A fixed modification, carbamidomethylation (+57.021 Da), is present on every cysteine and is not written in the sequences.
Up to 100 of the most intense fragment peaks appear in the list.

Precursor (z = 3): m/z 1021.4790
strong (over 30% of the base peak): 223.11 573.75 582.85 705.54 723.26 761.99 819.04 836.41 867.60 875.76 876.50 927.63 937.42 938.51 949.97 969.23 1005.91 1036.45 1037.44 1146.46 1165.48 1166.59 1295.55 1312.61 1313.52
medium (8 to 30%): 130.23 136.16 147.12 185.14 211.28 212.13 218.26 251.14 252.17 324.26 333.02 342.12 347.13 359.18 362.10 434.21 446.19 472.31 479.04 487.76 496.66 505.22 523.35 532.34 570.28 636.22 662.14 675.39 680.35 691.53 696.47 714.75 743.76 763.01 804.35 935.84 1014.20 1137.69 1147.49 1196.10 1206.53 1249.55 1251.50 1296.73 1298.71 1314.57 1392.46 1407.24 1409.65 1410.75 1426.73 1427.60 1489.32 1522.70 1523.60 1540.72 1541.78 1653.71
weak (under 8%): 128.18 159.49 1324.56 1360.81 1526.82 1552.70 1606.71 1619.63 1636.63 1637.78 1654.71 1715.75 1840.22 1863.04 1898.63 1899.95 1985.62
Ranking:
1. HIEGTHESTATMNLNNFEVTLSMATDAK (secure)
Mods: none | Monoisotopic mass: 3061.4121 Da | Mass error: +1.0 ppm | Matched intensity: 59% | Cleavages seen: 22 of 27 | Protein: Apolipoprotein Bb, tandem duplicate 1 isoform X1 (apobb.1, A0A8M2B7H0) | Residues: 3062-3089 | Protein's organism: Danio rerio
Ions assigned:
y1: 147.12
a2: 223.11
b2: 251.14
y3: 333.02
b3-H2O or y7 2+: 362.10
y4: 434.21
b8 2+: 446.19
b9 2+: 496.66
y5: 505.22
b10 2+: 532.34
b11 2+: 582.85
y6: 636.22
b6: 675.39
b13 2+: 705.54
y7: 723.26
b14 2+: 761.99
b7: 804.35
b15 2+: 819.04
y8: 836.41
b16 2+: 875.76
y9: 937.42
y9 isotope: 938.51
y17 2+: 949.97
b18 2+: 1014.20
y10: 1036.45
y10 isotope: 1037.44
b11-H2O: 1146.46
y11: 1165.48
y11 isotope: 1166.59
b12: 1295.55
b12 isotope: 1296.73
y12: 1312.61
b13-NH3: 1392.46
b13 or y13-NH3: 1409.65
y13: 1426.73
b14: 1522.70
b14 isotope: 1523.60
y14: 1540.72
b15-NH3: 1619.63
b15: 1636.63
b15 isotope: 1637.78
y15: 1653.71
y15 isotope: 1654.71

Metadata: This one is from Danio rerio. Conditions of this sample: material: extracellular vesicles. Cleaved with trypsin. Instrument: LTQ Orbitrap; fragmentation: HCD. Fragment m/z values are accurate only to about 0.5.